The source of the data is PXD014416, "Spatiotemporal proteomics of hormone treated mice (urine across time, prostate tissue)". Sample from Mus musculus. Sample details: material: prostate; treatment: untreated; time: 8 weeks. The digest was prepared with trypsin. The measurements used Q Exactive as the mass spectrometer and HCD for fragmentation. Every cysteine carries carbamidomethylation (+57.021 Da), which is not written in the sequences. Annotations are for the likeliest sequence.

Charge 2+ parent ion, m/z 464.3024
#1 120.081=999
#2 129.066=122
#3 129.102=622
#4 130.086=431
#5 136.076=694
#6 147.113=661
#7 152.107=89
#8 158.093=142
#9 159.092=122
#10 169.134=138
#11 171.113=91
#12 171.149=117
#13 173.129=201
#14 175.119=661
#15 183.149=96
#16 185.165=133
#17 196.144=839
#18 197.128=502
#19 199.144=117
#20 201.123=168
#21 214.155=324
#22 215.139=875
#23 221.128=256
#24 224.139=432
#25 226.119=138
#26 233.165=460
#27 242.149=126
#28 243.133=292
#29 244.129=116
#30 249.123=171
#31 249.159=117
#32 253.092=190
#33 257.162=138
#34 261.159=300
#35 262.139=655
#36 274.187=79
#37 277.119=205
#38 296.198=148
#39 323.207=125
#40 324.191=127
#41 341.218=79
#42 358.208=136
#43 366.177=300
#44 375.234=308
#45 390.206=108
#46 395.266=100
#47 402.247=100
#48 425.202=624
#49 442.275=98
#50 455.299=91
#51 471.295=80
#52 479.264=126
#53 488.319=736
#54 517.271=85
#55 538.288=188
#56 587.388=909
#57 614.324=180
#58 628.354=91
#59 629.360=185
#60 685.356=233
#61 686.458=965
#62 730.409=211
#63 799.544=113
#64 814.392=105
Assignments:
686.458  y6
587.388  y5
488.319  y4
175.119  y1
224.139  b2-H2O
214.155  a2
375.234  y3
158.093  y1-NH3
257.162  y2-NH3
358.208  y3-NH3
324.191  b3-NH3
242.149  b2
323.207  b3-H2O
799.544  y7
455.299  parent-H2O^2
471.295  y4-NH3
341.218  b3
274.187  y2
Call: QLVVLTVR - 99%
Molecular formula: C42H78N12O11
Theoretical neutral mass: 926.5913 Da
Precursor error: -1.1 ppm
Share of listed intensity explained: 30%
Bonds covered: 7 of 7
Residues the ladder does not order: none